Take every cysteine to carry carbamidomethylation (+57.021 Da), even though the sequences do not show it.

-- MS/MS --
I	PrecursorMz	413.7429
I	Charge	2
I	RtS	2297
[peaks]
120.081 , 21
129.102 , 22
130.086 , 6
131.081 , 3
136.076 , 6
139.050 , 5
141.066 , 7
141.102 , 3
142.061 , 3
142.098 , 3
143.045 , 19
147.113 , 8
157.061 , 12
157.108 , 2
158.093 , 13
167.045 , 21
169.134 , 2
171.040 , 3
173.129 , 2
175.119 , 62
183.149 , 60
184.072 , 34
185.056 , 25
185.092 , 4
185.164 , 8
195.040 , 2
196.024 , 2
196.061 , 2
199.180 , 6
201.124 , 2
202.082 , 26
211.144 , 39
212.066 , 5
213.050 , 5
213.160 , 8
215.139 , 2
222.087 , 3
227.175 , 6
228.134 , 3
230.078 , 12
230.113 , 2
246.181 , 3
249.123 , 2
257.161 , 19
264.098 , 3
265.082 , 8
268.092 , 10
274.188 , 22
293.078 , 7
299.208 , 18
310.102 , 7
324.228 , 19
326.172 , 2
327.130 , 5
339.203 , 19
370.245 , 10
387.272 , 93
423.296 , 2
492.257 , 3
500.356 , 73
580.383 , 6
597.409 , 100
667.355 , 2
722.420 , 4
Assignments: 597.41 (y5), 387.27 (y3), 500.36 (y4), 175.12 (y1), 183.15 (int PI-CO), 211.14 (int PI), 202.08 (a2), 274.19 (y2), 257.16 (y2-NH3), 324.23 (int PII), 299.21 (y5++), 158.09 (y1-NH3), 230.08 (b2), 370.25 (y3-NH3), 213.16 (int IV), 185.16 (int IV-CO), 310.10 (b3-NH3), 199.18 (int II-CO), 227.18 (int II), 580.38 (y5-NH3), 213.05 (b2-NH3), 212.07 (b2-H2O), 327.13 (b3), 423.30 (int PIIV), 157.11 (y1-H2O), 326.17 (int DPI)
Likeliest peptide: NDPIIVR
Probability correct: 0.98
PTMs: none
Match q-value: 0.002
Taxon: Treponema denticola
Measured neutral mass: 825.471 Da
Residues the ladder does not order: N1-D2

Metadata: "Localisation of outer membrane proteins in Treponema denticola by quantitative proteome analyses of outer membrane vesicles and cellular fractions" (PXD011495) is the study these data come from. The sample was sourced from Treponema denticola ATCC 35405. Recorded for this sample: strain: ATCC 35405. Proteolysis was carried out with trypsin. Spectra were recorded on Q Exactive using HCD fragmentation.